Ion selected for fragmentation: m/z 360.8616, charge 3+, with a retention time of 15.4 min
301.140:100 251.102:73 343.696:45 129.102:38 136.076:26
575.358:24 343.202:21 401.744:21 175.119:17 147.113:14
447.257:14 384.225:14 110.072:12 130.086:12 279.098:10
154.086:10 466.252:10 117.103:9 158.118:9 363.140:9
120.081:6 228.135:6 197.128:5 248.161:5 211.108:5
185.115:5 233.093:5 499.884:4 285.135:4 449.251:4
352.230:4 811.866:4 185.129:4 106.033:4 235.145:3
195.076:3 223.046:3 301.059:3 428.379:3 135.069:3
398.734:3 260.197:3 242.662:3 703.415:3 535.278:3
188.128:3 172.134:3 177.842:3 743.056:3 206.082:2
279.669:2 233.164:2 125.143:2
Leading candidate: DYVQKAQTK (prob. 0.99)
Modifications: none; Chemical formula: C47H77N13O16; Monoisotopic mass: 1079.5611 Da; Precursor error: +1.7 ppm; Share of listed intensity explained: 52%; Bonds covered: 6 of 8; Observed mass: 1079.563 Da; Order not fixed by the main ion series: D1-Y2, A6-Q7
Matched peaks: 129.102 y1-H2O; 130.086 y1-NH3; 136.076 imm(Y); 147.113 y1; 228.135 int VQ; 248.161 y2; 251.102 a2; 279.098 b2; 279.669 y5-NH3^2+; 343.202 y6-H2O^2+; 343.696 y6-NH3^2+; 401.744 y7^2+; 447.257 y4; 575.358 y5; 703.415 y6

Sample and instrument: The sample was obtained from Homo sapiens. Proteolytic enzyme: trypsin. Precursor fragmentation: HCD.